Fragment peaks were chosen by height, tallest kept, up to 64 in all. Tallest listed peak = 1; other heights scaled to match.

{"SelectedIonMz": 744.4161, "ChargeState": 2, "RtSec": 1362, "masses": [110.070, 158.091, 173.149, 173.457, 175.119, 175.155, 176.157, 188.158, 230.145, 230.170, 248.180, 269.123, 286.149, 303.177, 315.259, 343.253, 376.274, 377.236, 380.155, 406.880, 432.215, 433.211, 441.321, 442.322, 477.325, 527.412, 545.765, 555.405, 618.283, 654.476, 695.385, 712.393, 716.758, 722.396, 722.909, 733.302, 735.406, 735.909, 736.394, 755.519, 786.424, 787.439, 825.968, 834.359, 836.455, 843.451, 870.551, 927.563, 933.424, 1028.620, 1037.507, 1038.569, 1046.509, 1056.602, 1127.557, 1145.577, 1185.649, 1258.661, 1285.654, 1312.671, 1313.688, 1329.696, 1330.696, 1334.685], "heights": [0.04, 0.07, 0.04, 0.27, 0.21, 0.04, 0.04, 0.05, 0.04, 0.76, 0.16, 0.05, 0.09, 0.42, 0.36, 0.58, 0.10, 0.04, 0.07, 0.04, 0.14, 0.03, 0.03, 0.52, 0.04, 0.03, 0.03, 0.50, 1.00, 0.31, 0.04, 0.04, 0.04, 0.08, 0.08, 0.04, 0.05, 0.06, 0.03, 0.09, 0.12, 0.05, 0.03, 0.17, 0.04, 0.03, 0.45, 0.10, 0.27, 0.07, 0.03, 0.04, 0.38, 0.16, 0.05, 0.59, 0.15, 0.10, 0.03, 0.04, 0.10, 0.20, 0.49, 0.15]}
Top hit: [TMT6plex]-IVIVTDGEEQR (prob. 0.99)
Precursor error: -1.2 ppm
Intensity explained: 72%
Observed mass: 1486.818 Da
Peaks accounted for:
175.12: y1
303.18: y2
432.22: y3
618.28: y5
733.30: y6
834.36: y7
933.42: y8
1046.51: y9
1145.58: y10
343.25: b1
442.32: b2
555.41: b3
654.48: b4
755.52: b5
870.55: b6
927.56: b7
1056.60: b8
1185.65: b9
158.09: y1-NH3
286.15: y2-NH3
1127.56: y10-H2O
315.26: a1
527.41: a3
1028.62: a8
735.41: precursor-H2O^2
735.91: precursor-NH3^2
230.17: whole tag

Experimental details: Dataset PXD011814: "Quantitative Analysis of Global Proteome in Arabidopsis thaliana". organism=Arabidopsis thaliana. The sample: material: seedling. The protease used was trypsin. Instrument: Q Exactive, HCD.